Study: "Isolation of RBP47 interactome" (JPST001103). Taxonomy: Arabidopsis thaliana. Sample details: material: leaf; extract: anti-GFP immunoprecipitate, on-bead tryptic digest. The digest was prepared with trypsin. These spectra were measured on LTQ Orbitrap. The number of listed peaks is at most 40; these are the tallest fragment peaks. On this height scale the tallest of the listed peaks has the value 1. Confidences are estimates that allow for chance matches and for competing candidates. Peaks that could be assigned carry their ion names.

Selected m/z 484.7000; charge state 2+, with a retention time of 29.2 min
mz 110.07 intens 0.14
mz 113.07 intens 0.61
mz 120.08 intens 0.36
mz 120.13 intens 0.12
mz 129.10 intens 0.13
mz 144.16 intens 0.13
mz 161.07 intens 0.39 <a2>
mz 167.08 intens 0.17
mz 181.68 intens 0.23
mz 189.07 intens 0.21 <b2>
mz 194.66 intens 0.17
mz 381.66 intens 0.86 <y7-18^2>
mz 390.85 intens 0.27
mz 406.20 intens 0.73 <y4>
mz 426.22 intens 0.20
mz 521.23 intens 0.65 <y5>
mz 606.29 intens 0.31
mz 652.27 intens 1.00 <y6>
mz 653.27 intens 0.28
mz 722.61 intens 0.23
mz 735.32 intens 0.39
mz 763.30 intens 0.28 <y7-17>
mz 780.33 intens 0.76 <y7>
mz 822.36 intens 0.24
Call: GMQMDGSSR
How sure: 99%
Chemical formula: C35H61N13O15S2 | Monoisotopic mass: 967.3852 Da | Intensity explained: 55% | Residues the ladder does not order: G1-M2, G6-R9